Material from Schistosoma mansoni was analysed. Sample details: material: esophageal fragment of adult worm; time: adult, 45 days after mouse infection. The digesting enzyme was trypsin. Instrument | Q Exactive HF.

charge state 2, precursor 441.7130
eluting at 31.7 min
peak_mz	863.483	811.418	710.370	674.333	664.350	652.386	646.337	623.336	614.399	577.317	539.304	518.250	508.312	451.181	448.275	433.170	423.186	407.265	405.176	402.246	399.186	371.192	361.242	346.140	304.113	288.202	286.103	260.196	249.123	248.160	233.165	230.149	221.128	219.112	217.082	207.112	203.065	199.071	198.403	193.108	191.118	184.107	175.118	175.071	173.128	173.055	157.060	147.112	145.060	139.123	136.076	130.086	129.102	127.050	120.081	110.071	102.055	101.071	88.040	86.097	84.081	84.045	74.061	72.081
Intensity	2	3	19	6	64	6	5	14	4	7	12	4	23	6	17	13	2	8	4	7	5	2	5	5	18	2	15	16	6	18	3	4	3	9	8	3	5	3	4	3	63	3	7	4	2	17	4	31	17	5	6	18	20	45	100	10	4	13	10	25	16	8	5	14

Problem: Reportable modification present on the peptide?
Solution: No modifications to list.

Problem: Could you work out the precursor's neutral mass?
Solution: With 1.00728 as the proton mass, (m/z − 1.00728) × 2 = 881.411 Da.

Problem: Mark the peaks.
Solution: 74.061 -> immonium T; 84.081 -> immonium K-NH3; 86.097 -> immonium L/I; 88.040 -> immonium D; 120.081 -> immonium F; 129.102 -> y1-H2O; 130.086 -> y1-NH3; 145.060 -> a2; 147.112 -> y1; 173.055 -> b2; 260.196 -> y2; 286.103 -> internal-SDT-H2O; 304.113 -> internal-SDT; 407.265 -> y3; 451.181 -> internal-SDTF; 508.312 -> y4; 623.336 -> y5; 710.370 -> y6

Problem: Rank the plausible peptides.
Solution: GDSDTFIK
How sure: near certain
Runners-up: -
Likely interfering peptide: AFSESLTK, charge 2, m/z 441.73; its peaks: 219.112 -> b2; 248.160 -> y2; 361.242 -> y3; 448.275 -> y4; 577.317 -> y5; 664.350 -> y6; 811.418 -> y7